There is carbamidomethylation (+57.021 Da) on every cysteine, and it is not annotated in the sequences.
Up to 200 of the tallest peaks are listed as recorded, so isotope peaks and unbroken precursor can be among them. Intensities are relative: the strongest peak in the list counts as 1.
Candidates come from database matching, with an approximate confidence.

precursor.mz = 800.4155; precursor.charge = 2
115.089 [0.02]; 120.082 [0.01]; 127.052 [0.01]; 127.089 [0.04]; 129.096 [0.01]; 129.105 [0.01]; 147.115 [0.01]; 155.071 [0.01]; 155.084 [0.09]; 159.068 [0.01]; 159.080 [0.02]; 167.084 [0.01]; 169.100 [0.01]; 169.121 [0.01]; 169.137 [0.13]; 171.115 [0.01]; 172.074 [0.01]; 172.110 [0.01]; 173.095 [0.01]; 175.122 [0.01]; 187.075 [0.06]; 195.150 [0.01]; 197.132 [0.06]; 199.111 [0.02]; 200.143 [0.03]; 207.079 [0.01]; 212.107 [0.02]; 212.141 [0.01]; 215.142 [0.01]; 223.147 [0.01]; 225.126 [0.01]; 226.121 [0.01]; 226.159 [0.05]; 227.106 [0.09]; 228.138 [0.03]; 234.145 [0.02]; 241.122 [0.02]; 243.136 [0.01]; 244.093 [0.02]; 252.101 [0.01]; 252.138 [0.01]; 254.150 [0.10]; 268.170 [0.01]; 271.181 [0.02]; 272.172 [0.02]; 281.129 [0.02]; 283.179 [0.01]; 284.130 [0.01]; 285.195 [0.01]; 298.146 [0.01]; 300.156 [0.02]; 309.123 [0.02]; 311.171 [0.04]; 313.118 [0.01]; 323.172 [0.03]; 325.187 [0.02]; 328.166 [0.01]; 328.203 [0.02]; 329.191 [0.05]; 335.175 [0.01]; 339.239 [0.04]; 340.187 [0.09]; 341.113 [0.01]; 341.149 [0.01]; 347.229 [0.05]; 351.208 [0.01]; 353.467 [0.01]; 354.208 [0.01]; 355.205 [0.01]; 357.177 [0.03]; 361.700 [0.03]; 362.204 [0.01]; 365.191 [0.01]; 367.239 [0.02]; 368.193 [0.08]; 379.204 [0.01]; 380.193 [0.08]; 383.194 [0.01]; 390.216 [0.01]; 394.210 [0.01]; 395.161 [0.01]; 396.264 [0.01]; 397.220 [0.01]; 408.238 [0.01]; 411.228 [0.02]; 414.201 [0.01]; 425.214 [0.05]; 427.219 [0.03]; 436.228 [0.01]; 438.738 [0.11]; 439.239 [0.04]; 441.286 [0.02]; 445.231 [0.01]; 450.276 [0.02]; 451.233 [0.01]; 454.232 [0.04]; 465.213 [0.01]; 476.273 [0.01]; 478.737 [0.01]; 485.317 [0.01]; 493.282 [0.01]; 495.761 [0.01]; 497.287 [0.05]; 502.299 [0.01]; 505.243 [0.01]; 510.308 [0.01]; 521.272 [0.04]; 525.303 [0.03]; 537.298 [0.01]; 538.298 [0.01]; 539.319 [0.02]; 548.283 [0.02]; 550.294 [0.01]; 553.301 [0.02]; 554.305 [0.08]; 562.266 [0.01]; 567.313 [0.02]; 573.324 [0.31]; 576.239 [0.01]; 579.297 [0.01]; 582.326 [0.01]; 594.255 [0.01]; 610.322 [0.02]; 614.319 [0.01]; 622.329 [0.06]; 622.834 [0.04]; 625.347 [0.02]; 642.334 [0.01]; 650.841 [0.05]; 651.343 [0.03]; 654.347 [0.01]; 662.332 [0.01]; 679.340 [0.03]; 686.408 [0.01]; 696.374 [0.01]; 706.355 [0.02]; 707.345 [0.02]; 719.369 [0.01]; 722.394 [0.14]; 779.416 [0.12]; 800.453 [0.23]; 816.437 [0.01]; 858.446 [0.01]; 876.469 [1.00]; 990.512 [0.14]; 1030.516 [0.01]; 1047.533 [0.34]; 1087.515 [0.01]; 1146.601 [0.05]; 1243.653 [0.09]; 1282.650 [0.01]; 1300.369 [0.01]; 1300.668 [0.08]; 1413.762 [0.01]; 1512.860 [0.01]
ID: GEIGPVGNPGPAGPAGPR, firm, 99%
Elemental formula: C69H110N22O22
Mass error: -0.0 ppm
Explained intensity: 56%
Protein: Collagen alpha-2(I) chain (COL1A2, O46392)
Identified fragments: 171.115: int. IG | 225.126: int. EI-H2O | 243.136: int. EI | 254.150: int. GPV | 272.172: y2+ | 300.156: b3+ | 311.171: int. GPVG | 323.172: int. PGPA | 329.191: y3+ | 357.177: b4+ | 368.193: int. PVGN | 380.193: int. PGPAG | 394.210: int. PAGPA | 438.738: y10++ | 439.239: y10++ M+1 | 451.233: int. PAGPAG | 454.232: b5+ | 495.761: y11++ | 497.287: y5+ | 525.303: a6+ | 553.301: b6+ | 554.305: y6+ | 582.326: a7+ | 610.322: b7+ | 622.329: y14++ | 622.834: y14++ M+1 | 625.347: y7+ | 642.334: y15-NH3++ | 650.841: y15++ | 651.343: y15++ M+1 | 706.355: b8-H2O+ | 722.394: y8+ | 779.416: y9+ | 876.469: y10+ | 990.512: y11+ | 1030.516: y12-NH3+ | 1047.533: y12+ | 1146.601: y13+ | 1243.653: y14+ | 1300.668: y15+ | 1413.762: y16+

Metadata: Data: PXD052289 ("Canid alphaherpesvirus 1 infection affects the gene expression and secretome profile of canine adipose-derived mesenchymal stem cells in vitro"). This one is from Canis lupus familiaris. Sample details: material: secretome (conditioned medium) of adipose-derived mesenchymal stem cells; medium: DMEM low glucose. Peptides were produced with trypsin as the protease. Note that the instrument was Q Exactive Plus.